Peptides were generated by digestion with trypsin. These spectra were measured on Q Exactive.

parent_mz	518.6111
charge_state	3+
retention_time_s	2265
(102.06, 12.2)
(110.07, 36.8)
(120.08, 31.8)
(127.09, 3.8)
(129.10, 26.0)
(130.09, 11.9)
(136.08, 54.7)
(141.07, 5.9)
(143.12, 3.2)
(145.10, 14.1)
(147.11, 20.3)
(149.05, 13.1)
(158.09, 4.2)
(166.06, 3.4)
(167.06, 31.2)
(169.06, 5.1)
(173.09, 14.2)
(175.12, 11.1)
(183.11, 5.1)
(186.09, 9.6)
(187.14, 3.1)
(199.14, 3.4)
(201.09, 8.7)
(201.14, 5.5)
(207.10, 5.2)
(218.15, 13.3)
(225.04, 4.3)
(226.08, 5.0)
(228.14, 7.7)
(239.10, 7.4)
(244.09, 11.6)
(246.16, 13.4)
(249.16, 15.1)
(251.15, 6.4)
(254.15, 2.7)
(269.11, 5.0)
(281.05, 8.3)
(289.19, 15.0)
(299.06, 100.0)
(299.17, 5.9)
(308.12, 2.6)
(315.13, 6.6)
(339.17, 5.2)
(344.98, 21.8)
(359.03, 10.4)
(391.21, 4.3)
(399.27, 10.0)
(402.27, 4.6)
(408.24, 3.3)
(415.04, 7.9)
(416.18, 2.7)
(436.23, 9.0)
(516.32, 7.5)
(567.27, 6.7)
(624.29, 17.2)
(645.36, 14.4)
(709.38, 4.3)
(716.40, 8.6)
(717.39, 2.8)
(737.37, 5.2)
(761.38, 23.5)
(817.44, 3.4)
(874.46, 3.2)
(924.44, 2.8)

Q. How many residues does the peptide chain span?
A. Peptide length = 15 residues.

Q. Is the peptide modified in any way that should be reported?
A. None to report.

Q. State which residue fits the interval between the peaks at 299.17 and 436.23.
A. The match is histidine (H): gap 137.06, residue mass 137.06.

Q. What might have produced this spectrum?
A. ANIHMGITAENIAAK (confidence 99%)

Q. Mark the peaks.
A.
147.11: y1+
218.15: y2+
289.19: y3+
145.10: y3++
402.27: y4+
516.32: y5+
645.36: y6+
716.40: y7+
817.44: y8+
186.09: b2+
299.17: b3+
436.23: b4+
567.27: b5+
624.29: b6+
737.37: b7+
129.10: y1-H2O+
130.09: y1-NH3+
169.06: b2-NH3+
158.09: a2+
408.24: a4+
315.13: int. AEN
416.18: int. TAEN
102.06: immonium E
110.07: immonium H

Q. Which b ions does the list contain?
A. b2, b3, b4, b5, b6 and b7.

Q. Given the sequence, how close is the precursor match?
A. The mass error is +5.3 ppm, as the calculated m/z is 518.6083.

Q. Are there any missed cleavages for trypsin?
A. No missed cleavages.